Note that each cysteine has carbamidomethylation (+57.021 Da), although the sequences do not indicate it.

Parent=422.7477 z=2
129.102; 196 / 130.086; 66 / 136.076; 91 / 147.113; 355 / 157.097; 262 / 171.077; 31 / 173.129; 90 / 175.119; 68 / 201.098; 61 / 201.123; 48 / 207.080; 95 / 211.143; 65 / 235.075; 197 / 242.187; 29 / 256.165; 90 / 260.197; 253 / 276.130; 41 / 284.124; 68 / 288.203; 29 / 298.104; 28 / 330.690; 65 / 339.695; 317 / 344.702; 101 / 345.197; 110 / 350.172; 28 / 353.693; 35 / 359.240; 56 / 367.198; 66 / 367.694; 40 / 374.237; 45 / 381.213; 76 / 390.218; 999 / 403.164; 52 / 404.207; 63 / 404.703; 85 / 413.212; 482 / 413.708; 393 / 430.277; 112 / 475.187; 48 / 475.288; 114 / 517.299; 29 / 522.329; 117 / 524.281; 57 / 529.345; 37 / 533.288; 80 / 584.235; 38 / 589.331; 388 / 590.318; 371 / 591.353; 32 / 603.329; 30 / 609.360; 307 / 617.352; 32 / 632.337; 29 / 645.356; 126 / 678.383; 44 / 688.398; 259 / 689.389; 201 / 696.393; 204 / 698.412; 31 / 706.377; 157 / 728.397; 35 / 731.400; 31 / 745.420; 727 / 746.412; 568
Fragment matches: 147.113 (y1+ +K), 260.197 (y2+ +L), 374.237 (y3+ +N), 475.288 (y4+ +T), 589.331 (y5+ +N), 688.398 (y6+ +V), 344.702 (y6++), 745.420 (y7+ +G), 157.097 (b2+ +VG), 256.165 (b3+ +V), 130.086 (y1-NH3+), 242.187 (y2-H2O+), 728.397 (y7-NH3+), 129.102 (a2+)
Top candidate: VGVNTNLK - 0.99
Modified residues: none
Molecular formula: C36H65N11O12
Calculated mass: 843.4814 Da
Precursor mass error: -0.7 ppm
Precursor neutral mass: 843.481 Da
Residues the ladder does not order: none

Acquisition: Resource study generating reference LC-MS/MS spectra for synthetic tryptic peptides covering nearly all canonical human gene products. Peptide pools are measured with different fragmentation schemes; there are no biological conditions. Acquired with HCD fragmentation. The peptides are synthetic standards.